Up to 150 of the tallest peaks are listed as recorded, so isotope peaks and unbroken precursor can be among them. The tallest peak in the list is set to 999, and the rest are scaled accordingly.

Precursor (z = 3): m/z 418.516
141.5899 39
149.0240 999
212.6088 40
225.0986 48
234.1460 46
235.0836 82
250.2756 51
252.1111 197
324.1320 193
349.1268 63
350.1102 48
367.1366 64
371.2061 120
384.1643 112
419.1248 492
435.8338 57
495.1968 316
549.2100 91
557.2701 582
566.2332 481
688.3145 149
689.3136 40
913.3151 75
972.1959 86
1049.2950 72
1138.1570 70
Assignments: y2 234.1460 | y3 371.2061 | y5 557.2701 | y6 688.3145 | b2 252.1111 | b3 367.1366 | b4 495.1968 | b5 566.2332 | b2-NH3 235.0836 | b3-H2O 349.1268 | b3-NH3 350.1102 | b5-NH3 549.2100 | HS internal 225.0986 | GEH internal 324.1320 | y6 iso1 689.3136
Best hit: NHDQAMGEHSK
Probability correct: 99%
Mods: none
Bond coverage: 7 of 10
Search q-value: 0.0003
Precursor neutral mass: 1252.526 Da
Order taken from the database: N1-H2, G7-E8, S10-K11

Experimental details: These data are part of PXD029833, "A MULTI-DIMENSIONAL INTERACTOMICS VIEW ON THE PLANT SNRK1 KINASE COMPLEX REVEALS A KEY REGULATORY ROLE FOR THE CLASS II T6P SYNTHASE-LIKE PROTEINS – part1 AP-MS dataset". The specimen is from Arabidopsis thaliana. Proteins were cut into peptides with trypsin.